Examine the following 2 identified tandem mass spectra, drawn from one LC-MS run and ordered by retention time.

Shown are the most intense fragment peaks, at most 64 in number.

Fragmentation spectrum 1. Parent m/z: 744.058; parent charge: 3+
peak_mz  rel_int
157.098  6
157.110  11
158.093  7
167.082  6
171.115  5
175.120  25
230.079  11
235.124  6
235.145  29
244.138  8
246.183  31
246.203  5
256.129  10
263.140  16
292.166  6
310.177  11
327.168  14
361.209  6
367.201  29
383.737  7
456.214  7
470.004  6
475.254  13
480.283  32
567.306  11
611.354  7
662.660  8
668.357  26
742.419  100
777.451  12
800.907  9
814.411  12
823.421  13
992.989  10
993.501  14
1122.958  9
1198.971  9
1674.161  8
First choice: RSPSRPLPEVTDEYKNDVK
Conf.: 0.90
Annotated peaks:
y2 246.183
y3 361.209
y4 475.254
b2 244.138
b12++ 668.357
b14++ 814.411
b17++ 992.989
b5-NH3 567.306
b7-NH3 777.451

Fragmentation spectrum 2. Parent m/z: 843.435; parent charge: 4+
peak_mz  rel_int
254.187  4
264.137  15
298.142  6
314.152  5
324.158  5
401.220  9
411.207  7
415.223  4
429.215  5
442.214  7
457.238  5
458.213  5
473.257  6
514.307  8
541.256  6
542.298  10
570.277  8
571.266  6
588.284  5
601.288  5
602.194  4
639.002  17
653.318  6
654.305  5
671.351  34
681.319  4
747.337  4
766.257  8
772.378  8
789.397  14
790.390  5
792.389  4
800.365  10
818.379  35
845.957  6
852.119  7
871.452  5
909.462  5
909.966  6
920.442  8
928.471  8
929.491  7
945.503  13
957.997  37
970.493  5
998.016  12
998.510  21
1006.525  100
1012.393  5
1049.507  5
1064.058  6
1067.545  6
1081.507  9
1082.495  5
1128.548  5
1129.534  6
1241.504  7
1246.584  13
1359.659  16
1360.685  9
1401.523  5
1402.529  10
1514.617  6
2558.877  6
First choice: TEMKQEAPPSFLPPEASQLKTDRPQFQNR
Conf.: 0.90
Annotated peaks:
y6 789.397
y7 945.503
y7++ 473.257
y15++ 909.462
y16++ 957.997
y16+++ 639.002
y17++ 1006.525
y17+++ 671.351
b6 747.337
b7 818.379
b8++ 458.213
b11 1246.584
b12 1359.659
y6-NH3 772.378
y7-NH3 928.471
y17-NH3++ 998.016
b7-H2O 800.365
b10-H2O 1081.507
b10-NH3 1082.495
b10-H2O++ 541.256
int(EAP) 298.142
int(PPE) 324.158
int(PPSF) 429.215
int(PPSFL) 542.298
y15++ 13C 909.966
y17-NH3++ 13C 998.510

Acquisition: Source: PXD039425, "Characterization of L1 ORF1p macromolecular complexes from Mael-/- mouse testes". This one is from Mus musculus. Sample conditions: strain: C57BL/6; material: testis extract; genotype: Mael knockout; time: 3 months of age; treatment: anti-ORF1p immunoprecipitation; rnase treatment: none. Enzyme: trypsin. Acquired on Q Exactive with HCD.